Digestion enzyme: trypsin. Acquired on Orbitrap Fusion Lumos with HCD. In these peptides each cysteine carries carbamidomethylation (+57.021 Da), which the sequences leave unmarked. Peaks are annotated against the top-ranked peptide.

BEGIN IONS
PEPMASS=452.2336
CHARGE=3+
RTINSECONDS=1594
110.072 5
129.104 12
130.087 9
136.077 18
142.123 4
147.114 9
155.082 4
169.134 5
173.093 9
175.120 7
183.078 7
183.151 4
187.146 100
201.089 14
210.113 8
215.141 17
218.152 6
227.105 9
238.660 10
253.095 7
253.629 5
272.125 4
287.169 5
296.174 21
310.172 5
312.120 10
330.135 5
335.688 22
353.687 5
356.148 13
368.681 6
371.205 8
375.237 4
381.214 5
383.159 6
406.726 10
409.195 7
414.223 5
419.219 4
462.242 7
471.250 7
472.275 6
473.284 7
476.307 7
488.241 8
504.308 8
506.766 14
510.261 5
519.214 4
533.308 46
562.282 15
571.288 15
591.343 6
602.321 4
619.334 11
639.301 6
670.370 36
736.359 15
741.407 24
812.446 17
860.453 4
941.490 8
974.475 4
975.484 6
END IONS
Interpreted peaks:
ion	m/z
y1	147.114
y2	218.152
y3	381.214
y4	510.261
y5	639.301
y6	736.359
y6^2+	368.681
b2	253.095
b3	409.195
b4^2+	253.629
b5	619.334
b5^2+	310.172
b8	974.475
y1-H2O	129.104
y1-NH3	130.087
b4-H2O	488.241
a5	591.343
H immonium	110.072
Y immonium	136.077
Interpretation: DHRPIPEEYAK
Estimated confidence: 99%
Modified residues: none
Monoisotopic mass: 1353.6677 Da
Error: +8.3 ppm
Backbone bonds with an ion: 9 of 10
Measured neutral mass: 1353.679 Da
Stretches of unproven order: D1-H2